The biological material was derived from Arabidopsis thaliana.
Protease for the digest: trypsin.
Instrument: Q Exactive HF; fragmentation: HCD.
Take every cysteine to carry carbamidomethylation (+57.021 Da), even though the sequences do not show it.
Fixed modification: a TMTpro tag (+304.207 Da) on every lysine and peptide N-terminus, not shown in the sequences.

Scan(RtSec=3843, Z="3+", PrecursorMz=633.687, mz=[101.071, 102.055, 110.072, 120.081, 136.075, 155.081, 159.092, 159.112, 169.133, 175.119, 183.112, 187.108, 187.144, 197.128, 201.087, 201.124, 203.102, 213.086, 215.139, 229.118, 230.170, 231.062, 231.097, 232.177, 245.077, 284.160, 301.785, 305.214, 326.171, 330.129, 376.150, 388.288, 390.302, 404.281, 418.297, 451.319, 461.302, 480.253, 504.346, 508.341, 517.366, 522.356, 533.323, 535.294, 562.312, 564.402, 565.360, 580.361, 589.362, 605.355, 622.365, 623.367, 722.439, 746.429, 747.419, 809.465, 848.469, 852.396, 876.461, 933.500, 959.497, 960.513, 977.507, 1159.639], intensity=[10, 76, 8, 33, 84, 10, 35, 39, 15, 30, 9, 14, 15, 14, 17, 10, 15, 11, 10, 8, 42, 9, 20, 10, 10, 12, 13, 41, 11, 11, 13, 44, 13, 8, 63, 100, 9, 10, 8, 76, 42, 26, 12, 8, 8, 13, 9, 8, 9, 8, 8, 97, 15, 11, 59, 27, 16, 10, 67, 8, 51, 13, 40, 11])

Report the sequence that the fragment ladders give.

Precursor record: m/z 633.687 | charge 3+ | neutral mass 1898.039 Da.

Start at 19.018 (water plus a proton) and follow the y series from the C-terminus:
y1 451.319: +432.301 = K(+304.21)
y2 508.341: +57.022 = G
y3 623.367: +115.026 = D
y4 722.439: +99.072 = V
y5 809.465: +87.026 = S
Gap from the last y ion to MH+: 1089.58 = residues left unassigned

With a proton (1.007) as the starting point, the b ladder from the N-terminus reads:
b1 418.297: +417.290 = L/I with the terminal +304.21
b2 517.366: +99.069 = V
b4 747.419: +230.053 = tentatively D + D
b5 876.461: +129.042 = E
b6 977.507: +101.046 = T

Across the two ladders, b 977.507 to the complement of y 809.465: 113.08 = L/I

Sequence with mass gaps: LV<230.053>ETLSVDGK. I and L are not distinguished.

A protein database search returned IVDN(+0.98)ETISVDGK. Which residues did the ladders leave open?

DN(+0.98) weighs 230.054, for the gap of 230.053.
Total: 1898.049 Da calculated, 1898.039 Da from the precursor.

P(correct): 98%
Matched peaks: 102.055 (imm E), 159.112 (int. SV-CO), 183.112 (int. IS-H2O), 187.108 (int. SV), 187.144 (int. TI-CO), 197.128 (int. TI-H2O), 201.124 (int. IS), 203.102 (int. ET-CO), 213.086 (int. ET-H2O), 215.139 (int. TI), 231.062 (int. DN(+0.98)), 231.097 (int. ET), 245.077 (int. N(+0.98)E), 305.214 (cleaved tag), 330.129 (int. VDN(+0.98)), 390.302 (a1), 418.297 (b1), 451.319 (y1), 508.341 (y2), 517.366 (b2), 605.355 (y3-H2O), 623.367 (y3), 722.439 (y4), 747.419 (b4), 809.465 (y5), 848.469 (a5), 876.461 (b5), 959.497 (b6-H2O), 977.507 (b6)